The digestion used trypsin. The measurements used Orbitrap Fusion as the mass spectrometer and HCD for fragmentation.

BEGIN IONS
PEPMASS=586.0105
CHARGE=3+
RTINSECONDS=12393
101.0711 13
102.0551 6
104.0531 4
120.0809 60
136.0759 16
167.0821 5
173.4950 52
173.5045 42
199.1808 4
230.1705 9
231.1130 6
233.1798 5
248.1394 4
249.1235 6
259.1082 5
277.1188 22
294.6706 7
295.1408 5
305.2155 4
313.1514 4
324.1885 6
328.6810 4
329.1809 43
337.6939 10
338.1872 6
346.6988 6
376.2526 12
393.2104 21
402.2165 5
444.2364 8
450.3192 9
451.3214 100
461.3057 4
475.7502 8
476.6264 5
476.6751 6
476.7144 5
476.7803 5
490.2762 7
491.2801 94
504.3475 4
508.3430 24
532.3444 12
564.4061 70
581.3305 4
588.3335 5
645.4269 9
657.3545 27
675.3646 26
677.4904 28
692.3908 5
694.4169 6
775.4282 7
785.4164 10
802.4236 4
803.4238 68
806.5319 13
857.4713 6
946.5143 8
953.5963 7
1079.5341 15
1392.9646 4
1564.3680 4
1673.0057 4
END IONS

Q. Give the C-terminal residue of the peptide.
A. Lysine (K).

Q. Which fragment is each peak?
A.
y1 +K(tmtpro)	451.3214
y2 +L	564.4061
y3 +L	677.4904
y4 +E	806.5319
y5 +F	953.5963
b1 +(tmtpro)-A	376.2526
b2 +D	491.2801
b3 +P	588.3335
b4 +S	675.3646
b5 +Q	803.4238
b7 +FE	1079.5341
b4-H2O	657.3545
b5-H2O	785.4164
a5	775.4282
FE-CO internal	249.1235
FE-H2O internal	259.1082
FE internal	277.1188
PSQ-H2O internal	295.1408
PSQ internal	313.1514
imm(Q)	101.0711
imm(E)	102.0551
imm(F)	120.0809
cleaved tag	305.2155

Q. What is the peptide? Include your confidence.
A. (tmtpro)-ADPSQFELLK(tmtpro) 99%